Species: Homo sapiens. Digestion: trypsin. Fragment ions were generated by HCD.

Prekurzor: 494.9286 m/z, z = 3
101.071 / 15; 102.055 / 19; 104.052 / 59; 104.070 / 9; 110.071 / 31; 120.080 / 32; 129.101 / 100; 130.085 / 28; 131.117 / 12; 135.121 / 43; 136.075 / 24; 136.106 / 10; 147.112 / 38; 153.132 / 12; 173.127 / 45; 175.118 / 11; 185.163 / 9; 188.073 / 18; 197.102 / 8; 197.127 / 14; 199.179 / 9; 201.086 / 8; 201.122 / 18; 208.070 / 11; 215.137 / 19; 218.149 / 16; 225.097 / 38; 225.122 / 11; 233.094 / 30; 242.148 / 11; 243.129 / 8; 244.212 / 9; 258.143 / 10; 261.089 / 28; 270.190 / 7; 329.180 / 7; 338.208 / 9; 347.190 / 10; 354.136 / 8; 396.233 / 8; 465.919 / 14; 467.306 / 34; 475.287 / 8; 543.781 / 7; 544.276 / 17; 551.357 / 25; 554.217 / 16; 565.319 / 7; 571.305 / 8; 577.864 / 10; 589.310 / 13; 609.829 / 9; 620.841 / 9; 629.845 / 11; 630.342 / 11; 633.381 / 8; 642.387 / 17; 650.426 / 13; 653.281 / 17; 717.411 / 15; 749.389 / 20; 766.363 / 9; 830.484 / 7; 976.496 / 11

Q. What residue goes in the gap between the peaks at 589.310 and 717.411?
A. The two peaks differ by 128.101; this matches lysine (K), residue mass 128.095.

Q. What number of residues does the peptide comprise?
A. 13 residues long.

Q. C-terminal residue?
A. K, that is, lysine.

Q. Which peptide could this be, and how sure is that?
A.
  SHEAEVLKQ[+0.9840]LAEK (confidence 99%)

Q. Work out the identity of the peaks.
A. 102.055 = imm(E) | 110.071 = imm(H) | 129.101 = y1-H2O+ | 130.085 = y1-NH3+ | 147.112 = y1+ | 197.102 = a2+ | 225.097 = b2+ | 258.143 = y2-H2O+ | 329.180 = y3-H2O+ | 347.190 = y3+ | 354.136 = b3+ | 465.919 = y12+++ | 554.217 = b5+ | 565.319 = y10++ | 571.305 = y5-H2O+ | 589.310 = y5+ | 620.841 = y11-H2O++ | 629.845 = y11++ | 630.342 = y11++ isotope | 653.281 = b6+ | 717.411 = y6+ | 766.363 = b7+ | 830.484 = y7+